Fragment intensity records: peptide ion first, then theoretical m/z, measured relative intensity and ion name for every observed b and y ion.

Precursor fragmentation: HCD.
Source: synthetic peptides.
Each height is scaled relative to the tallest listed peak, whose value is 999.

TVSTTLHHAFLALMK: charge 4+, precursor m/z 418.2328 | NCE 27
147.113 569 y1
201.123 639 b2
278.153 719 y2
288.183 50 y5^2
356.532 60 y9^3
391.237 420 y3
439.230 90 b8^2
461.592 90 y12^3
462.274 769 y4
474.749 380 b9^2
490.603 420 y13^3
534.295 969 y9^2
548.283 320 b10^2
575.359 370 y5
590.837 230 y10^2
604.825 210 b11^2
640.343 60 b12^2
641.360 999 y11^2
691.884 320 y12^2
722.427 270 y6
735.400 340 y13^2
793.464 260 y7
930.523 260 y8
1067.582 50 y9

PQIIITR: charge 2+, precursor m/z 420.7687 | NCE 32
175.119 210 y1
226.119 609 b2
251.671 10 y4^2
276.167 100 y2
339.203 100 b3
389.251 210 y3
452.287 20 b4
502.335 549 y4
615.419 999 y5
743.477 639 y6

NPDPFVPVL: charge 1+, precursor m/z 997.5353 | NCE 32
212.103 759 b2
231.170 40 y2
327.130 490 b3
328.223 689 y3
424.183 250 b4
427.292 140 y4
571.251 729 b5
670.320 999 b6
671.413 100 y6
767.372 50 b7

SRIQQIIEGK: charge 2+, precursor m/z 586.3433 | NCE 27
147.113 220 y1
204.134 959 y2
244.140 60 b2
307.174 110 b5^2
333.177 470 y3
357.224 20 b3
363.716 130 b6^2
420.259 20 b7^2
446.261 240 y4
484.780 20 b8^2
485.283 120 b4
513.291 20 b9^2
559.345 60 y5
613.342 280 b5
687.404 50 y6
726.426 519 b6
839.510 719 b7
928.546 70 y8
968.552 999 b8
1025.574 290 b9

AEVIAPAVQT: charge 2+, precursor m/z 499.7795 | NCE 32
120.066 330 y1
201.087 999 b2
248.124 190 y2
300.155 649 b3
347.193 60 y3
413.239 200 b4
484.277 260 b5
515.282 320 y5
581.329 90 b6
586.320 120 y6
652.366 190 b7
751.435 40 b8

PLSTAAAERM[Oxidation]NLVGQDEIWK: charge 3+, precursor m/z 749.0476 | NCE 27
147.113 55 y1
211.144 537 b2
298.176 185 b3
333.192 204 y2
399.224 55 b4
446.276 37 y3
470.261 74 b5
541.298 55 b6
575.319 74 y4
579.782 92 b11^2
636.324 148 b12^2
685.858 74 b13^2
690.346 37 y5
752.882 37 y12^2
817.404 37 y13^2
818.404 37 y6
835.912 19 b16^2
852.922 130 y14^2
875.426 222 y7
888.441 240 y15^2
900.433 55 b17^2
923.959 185 y16^2
956.975 19 b18^2
974.494 314 y8
1017.999 999 y18^2
1074.541 185 y19^2

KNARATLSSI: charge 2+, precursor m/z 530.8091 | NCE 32
132.102 609 y1
219.134 969 y2
243.145 90 b2
306.166 160 y3
314.182 60 b3
321.688 80 b6^2
378.230 200 b7^2
419.250 30 y4
421.746 330 b8^2
465.262 420 b9^2
470.283 100 b4
541.320 50 b5
642.368 230 b6
747.436 190 y7
755.452 619 b7
818.473 999 y8
842.484 689 b8
929.516 440 b9
932.516 280 y9

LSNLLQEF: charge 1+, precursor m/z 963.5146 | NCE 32
166.086 220 y1
201.123 30 b2
295.129 40 y2
315.166 999 b3
423.187 100 y3
428.250 699 b4
536.271 40 y4
541.334 170 b5
669.393 50 b6
763.398 20 y6
798.436 40 b7

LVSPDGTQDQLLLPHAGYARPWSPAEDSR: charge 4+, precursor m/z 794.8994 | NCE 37
175.119 70 y1
213.160 290 b2
262.151 999 y2
300.192 60 b3
377.178 70 y3
567.269 100 y15^3
599.620 70 y16^3
636.310 20 y11^2
674.310 40 y6
717.842 20 y12^2
746.352 160 y13^2
761.342 30 y7
781.871 260 y14^2
850.400 120 y15^2
898.927 859 y16^2
955.469 200 y17^2
1012.011 160 y18^2
1044.474 110 y9
1068.553 70 y19^2
1132.582 70 y20^2
1190.096 50 y21^2
1333.160 10 y24^2

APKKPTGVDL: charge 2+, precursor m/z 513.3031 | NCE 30
132.102 133 y1
169.097 155 b2
247.129 466 y2
297.192 67 b3
390.242 200 b8^2
425.287 67 b4
429.258 111 y8^2
447.756 821 b9^2
477.785 999 y9^2
601.319 178 y6
623.388 22 b6
680.409 44 b7
729.414 200 y7
779.477 244 b8
857.509 244 y8
894.504 89 b9
954.562 67 y9

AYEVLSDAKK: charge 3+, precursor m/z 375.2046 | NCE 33
147.113 601 y1
173.626 51 y3^2
235.108 296 b2
274.656 51 y5^2
275.208 306 y2
331.198 61 y6^2
346.245 418 y3
364.150 122 b3
461.272 214 y4
548.304 999 y5
661.388 642 y6
760.456 194 y7
889.499 61 y8

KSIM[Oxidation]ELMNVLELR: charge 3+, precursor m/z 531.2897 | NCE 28
175.119 40 y1
265.668 80 y4^2
288.203 180 y2
303.152 40 b5^2
315.203 40 y5^2
329.218 20 b3
359.694 80 b6^2
372.224 20 y6^2
417.246 470 y3
425.214 30 b7^2
437.744 20 y7^2
476.254 30 b4
482.236 80 b8^2
530.330 999 y4
531.770 210 b9^2
605.296 260 b5
629.398 190 y5
718.380 370 b6
743.441 320 y6
849.421 170 b7
874.482 70 y7
963.464 280 b8
1062.532 70 b9

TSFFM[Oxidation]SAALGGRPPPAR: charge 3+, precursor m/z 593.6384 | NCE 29
175.119 40 y1
189.087 130 b2
336.155 80 b3
375.722 10 y7^2
404.233 90 y8^2
460.775 60 y9^2
483.224 30 b4
496.293 140 y10^2
531.812 190 y11^2
537.314 70 y5
575.328 889 y12^2
648.846 999 y13^2
722.380 959 y14^2
795.914 430 y15^2
839.430 70 y16^2

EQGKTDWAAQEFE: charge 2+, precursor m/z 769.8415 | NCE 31
148.060 519 y1
258.108 539 b2
295.129 999 y2
424.171 100 y3
544.273 70 b5
552.230 60 y4
558.259 50 b10^2
622.781 90 b11^2
623.267 120 y5
641.291 170 y11^2
659.299 180 b6
845.379 140 b7
880.384 50 y7
916.416 150 b8
987.453 310 b9
1115.512 70 b10
1244.554 120 b11